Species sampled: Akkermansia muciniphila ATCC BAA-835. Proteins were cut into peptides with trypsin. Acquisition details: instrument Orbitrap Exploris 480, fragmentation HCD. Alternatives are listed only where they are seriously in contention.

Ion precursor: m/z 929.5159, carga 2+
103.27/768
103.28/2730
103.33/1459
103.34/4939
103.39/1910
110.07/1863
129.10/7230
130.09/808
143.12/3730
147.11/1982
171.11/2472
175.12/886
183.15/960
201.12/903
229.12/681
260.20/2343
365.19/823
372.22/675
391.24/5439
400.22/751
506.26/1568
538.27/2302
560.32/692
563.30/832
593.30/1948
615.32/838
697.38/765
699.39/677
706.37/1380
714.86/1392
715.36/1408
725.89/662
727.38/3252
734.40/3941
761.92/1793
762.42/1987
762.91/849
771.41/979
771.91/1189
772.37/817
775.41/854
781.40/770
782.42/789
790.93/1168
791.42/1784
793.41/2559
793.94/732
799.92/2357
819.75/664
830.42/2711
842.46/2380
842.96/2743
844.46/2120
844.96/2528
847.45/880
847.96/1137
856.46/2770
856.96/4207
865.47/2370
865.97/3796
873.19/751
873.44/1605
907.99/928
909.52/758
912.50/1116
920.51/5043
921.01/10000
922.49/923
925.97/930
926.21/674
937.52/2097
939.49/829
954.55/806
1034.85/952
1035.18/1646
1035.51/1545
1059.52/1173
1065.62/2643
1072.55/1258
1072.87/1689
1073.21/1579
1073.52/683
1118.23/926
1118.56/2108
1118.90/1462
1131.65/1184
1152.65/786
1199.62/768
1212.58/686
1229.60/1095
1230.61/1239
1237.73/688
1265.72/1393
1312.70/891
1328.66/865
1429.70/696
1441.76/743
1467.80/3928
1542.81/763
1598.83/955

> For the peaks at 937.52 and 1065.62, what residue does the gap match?
The gap comes to 128.10. The residue that fits is lysine (K), residue mass 128.09.

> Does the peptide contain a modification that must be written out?
No, nothing to report.

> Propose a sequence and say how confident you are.
AVTGAGNRPLKSLSDMLK 0.99

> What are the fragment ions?
147.11,y(1)
260.20,y(2)
391.24,y(3)
506.26,y(4)
593.30,y(5)
706.37,y(6)
793.41,y(7)
1131.65,y(10)
793.94,y(15)(2+)
844.46,y(16)(2+)
171.11,b(2)
400.22,b(5)
727.38,b(8)
937.52,b(10)
1065.62,b(11)
1152.65,b(12)
1265.72,b(13)
1467.80,b(15)
734.40,b(15)(2+)
1598.83,b(16)
799.92,b(16)(2+)
856.46,b(17)(2+)
129.10,y(1)-H2O
130.09,y(1)-NH3
775.41,y(7)-H2O
725.89,b(15)-NH3(2+)
847.45,b(17)-H2O(2+)
847.96,b(17)-NH3(2+)
143.12,a(2)
372.22,a(5)
699.39,a(8)
1237.73,a(13)
920.51,prec-H2O(2+)
921.01,prec-NH3(2+)
201.12,VT internal
844.96,y(16)(2+) M+1
856.96,b(17)(2+) M+1

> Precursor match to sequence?
The calculated m/z equals 929.5144; accordingly, the error equals +1.6 ppm.

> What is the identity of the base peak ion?
m/z 921.01 = prec-NH3(2+); the whole peptide after loss of ammonia.